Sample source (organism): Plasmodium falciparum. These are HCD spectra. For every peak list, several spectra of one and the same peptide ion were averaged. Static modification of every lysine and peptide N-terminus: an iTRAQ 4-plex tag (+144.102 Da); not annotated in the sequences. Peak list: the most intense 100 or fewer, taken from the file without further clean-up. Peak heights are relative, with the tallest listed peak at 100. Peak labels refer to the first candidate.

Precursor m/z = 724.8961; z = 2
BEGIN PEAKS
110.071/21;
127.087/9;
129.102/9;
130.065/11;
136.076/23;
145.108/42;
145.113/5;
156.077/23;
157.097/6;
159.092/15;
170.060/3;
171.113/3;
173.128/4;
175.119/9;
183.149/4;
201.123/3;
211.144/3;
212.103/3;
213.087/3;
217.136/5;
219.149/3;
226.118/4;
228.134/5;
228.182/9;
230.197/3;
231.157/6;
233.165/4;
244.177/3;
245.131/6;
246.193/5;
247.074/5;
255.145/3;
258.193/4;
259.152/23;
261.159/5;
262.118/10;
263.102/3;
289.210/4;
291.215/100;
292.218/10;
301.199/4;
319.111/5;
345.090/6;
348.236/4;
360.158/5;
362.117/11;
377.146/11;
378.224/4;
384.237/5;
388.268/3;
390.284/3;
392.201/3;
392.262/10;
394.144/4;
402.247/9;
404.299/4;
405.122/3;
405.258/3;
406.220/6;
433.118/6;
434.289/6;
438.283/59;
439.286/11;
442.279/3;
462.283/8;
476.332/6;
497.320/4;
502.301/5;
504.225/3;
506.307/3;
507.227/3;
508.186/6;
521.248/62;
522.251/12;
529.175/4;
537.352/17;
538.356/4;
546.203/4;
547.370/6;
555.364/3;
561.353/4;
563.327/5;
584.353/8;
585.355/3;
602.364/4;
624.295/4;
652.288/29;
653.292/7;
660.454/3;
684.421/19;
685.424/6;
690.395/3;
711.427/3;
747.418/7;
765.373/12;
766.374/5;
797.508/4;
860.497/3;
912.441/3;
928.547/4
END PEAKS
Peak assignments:
291.215 y1+ +K
438.283 y2+ +F
537.352 y3+ +V
684.421 y4+ +F
797.508 y5+ +I
928.547 y6+ +M
259.152 b1+ +N
406.220 b2+ +F
521.248 b3+ +D
652.288 b4+ +M
765.373 b5+ +I
912.441 b6+ +F
504.225 b3-NH3+
231.157 a1+
378.224 a2+
624.295 a4+
217.136 internal MI-CO
233.165 internal IF-CO
245.131 internal MI
247.074 internal DM
261.159 internal IF
263.102 internal FD
360.158 internal DMI
392.201 internal MIF
394.144 internal FDM
507.227 internal FDMI
145.108 intact tag
292.218 y1+ isotope
439.286 y2+ isotope
522.251 b3+ isotope
538.356 y3+ isotope
653.292 b4+ isotope
685.424 y4+ isotope
766.374 b5+ isotope
Possible identities: {"NFDMIFVFK": "99%"}
Bond coverage: 8 of 8